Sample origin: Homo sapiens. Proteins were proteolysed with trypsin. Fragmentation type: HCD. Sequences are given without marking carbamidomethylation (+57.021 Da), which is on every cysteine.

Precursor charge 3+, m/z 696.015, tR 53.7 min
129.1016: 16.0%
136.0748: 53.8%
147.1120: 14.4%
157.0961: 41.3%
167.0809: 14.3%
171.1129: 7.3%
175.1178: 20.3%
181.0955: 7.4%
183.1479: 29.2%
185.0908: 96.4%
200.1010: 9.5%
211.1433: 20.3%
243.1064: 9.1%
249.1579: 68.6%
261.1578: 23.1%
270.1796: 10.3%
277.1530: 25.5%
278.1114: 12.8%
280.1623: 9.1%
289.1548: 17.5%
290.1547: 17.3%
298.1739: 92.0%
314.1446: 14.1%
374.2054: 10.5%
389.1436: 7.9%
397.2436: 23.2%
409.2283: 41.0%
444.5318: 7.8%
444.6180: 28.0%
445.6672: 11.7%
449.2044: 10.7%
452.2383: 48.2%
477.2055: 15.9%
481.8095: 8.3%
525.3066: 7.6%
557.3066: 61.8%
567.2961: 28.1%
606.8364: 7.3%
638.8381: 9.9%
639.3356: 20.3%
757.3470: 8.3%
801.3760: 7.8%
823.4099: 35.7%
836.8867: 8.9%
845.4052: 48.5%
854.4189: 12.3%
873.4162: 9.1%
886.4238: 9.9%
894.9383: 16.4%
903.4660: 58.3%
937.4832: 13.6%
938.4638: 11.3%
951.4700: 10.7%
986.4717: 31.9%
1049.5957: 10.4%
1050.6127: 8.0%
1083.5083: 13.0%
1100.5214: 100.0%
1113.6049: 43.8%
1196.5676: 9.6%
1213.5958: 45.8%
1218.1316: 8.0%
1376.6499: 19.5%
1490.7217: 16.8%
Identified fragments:
- y(1), 175.12
- y(3), 409.23
- y(5), 567.30
- y(7), 823.41
- y(8), 986.47
- y(9), 1100.52
- y(10), 1213.60
- y(11), 1376.65
- y(12), 1490.72
- y(14)(2+), 845.41
- y(15)(2+), 894.94
- y(16)(2+), 951.47
- b(2), 185.09
- b(3), 298.17
- b(4), 397.24
- y(10)-NH3, 1196.57
- y(13)-NH3(2+), 801.38
- y(14)-NH3(2+), 836.89
- y(15)-NH3(2+), 886.42
- b(2)-H2O, 167.08
- b(3)-H2O, 280.16
- a(2), 157.10
- a(3), 270.18
- int. VA, 171.11
- int. AQ, 200.10
- int. QN, 243.11
- int. YI-CO, 249.16
- int. YI, 277.15
- int. NY, 278.11
- int. AQN, 314.14
- int. AQNY, 477.21
- imm. Y, 136.07
Putative IDs:
#1 [Acetyl]-AALVAQNYINYQQGTPHR (firm)
Elemental formula: C92H140N28O28
Bonds covered: 12 of 17